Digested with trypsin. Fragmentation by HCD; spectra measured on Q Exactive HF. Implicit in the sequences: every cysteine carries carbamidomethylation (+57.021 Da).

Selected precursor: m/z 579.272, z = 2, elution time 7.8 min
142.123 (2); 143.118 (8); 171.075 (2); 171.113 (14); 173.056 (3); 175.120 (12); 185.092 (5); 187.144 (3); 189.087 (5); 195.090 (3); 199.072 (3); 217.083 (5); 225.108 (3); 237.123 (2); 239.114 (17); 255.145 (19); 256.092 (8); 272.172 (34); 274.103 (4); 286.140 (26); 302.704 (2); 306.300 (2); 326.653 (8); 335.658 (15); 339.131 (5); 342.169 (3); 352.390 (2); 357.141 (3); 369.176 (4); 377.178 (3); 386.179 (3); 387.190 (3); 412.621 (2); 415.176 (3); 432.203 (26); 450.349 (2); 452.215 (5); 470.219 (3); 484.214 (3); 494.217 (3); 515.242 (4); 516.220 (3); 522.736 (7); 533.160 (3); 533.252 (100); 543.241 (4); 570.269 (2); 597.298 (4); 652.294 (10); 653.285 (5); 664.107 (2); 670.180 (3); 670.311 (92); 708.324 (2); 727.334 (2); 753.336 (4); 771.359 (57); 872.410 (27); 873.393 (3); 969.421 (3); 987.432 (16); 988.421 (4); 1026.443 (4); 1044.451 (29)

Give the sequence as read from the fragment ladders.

The neutral mass is 1156.529 Da for the 2+ precursor at m/z 579.272.

In the y series, reading runs from the C-terminus and begins at water plus a proton (19.018):
y1 175.120: +156.102 = R
y2 272.172: +97.052 = P
y3 432.203: +160.031 = C(+57.02)
y4 533.252: +101.049 = T
y5 670.311: +137.059 = H
y6 771.359: +101.048 = T
y7 872.410: +101.051 = T
y8 987.432: +115.022 = D
y9 1044.451: +57.019 = G
Remainder from the last y ion to MH+: 113.09 = L/I

From the N-terminus, the b series, with one proton (1.007) as its origin:
b2 171.113: +170.106 = a mass that would fit A + V, or G + L/I
b3 286.140: +115.027 = D
b4 387.190: +101.050 = T

The sequence assigned to this spectrum is LGDTTHTCPR, and its computed mass is 1156.530 Da. The mass differences alone cannot distinguish L from I.

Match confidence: 99%
Ion assignments: 533.252 (y4), 670.311 (y5), 771.359 (y6), 272.172 (y2), 1044.451 (y9), 872.410 (y7), 432.203 (y3), 286.140 (b3), 255.145 (y2-17), 239.114 (internal TH), 987.432 (y8), 335.658 (y5^2), 171.113 (b2), 175.120 (y1), 652.294 (y5-18), 143.118 (a2), 256.092 (internal GDT-18), 326.653 (y5-18^2), 522.736 (y9^2), 217.083 (internal DT), 189.087 (internal DT-28), 653.285 (y5-17), 274.103 (internal GDT), 369.176 (b4-18), 515.242 (y4-18), 1026.443 (y9-18), 494.217 (y8^2), 516.220 (y4-17), 377.178 (y6-18^2), 199.072 (internal DT-18), 415.176 (y3-17), 386.179 (y6^2), 173.056 (internal GD), 387.190 (b4), 969.421 (y8-18), 570.269 (parent-18^2)